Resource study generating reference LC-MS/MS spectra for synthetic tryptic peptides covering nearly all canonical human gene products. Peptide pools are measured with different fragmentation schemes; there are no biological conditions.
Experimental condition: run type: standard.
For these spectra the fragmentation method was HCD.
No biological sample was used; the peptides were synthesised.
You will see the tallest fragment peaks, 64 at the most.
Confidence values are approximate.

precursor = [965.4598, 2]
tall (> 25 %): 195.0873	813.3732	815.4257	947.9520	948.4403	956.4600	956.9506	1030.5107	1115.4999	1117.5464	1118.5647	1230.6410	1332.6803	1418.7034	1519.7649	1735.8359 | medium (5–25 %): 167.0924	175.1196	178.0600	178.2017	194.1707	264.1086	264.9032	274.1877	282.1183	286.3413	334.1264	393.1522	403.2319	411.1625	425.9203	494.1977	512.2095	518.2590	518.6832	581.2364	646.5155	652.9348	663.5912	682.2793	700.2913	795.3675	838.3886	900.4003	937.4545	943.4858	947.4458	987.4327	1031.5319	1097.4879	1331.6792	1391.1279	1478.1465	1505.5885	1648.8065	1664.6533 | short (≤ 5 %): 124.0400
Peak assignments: 815.43 y7, 1117.55 y10, 195.09 b2, 956.95 precursor-NH3 2+, 956.46 precursor-H2O 2+, 813.37 b8, 1519.76 y14, 1418.70 y13, 1115.50 b11, 1230.64 y11, 1332.68 y12 isotope, 1030.51 y9, 1735.84 y16, 512.21 b5, 1097.49 b11-H2O, 682.28 b7-H2O, 411.16 b4, 795.37 b8-H2O, 943.49 y8, 282.12 b3, 274.19 y2, 1331.68 y12, 900.40 b9, 393.15 b4-H2O, 494.20 b5-H2O, 518.26 y4, 700.29 b7, 403.23 y3, 264.11 b3-H2O, 1648.81 y15, 581.24 b6-H2O, 987.43 b10, 175.12 y1, 167.09 a2
First choice: GHSETSTLSSQPSIDEVR 0.99
Molecular formula: C78H128N24O33; Calculated monoisotopic mass: 1928.9076 Da; Share of listed intensity explained: 72%; Measured neutral mass: 1928.905 Da; Order not fixed by the main ion series: G1-H2, P12-I14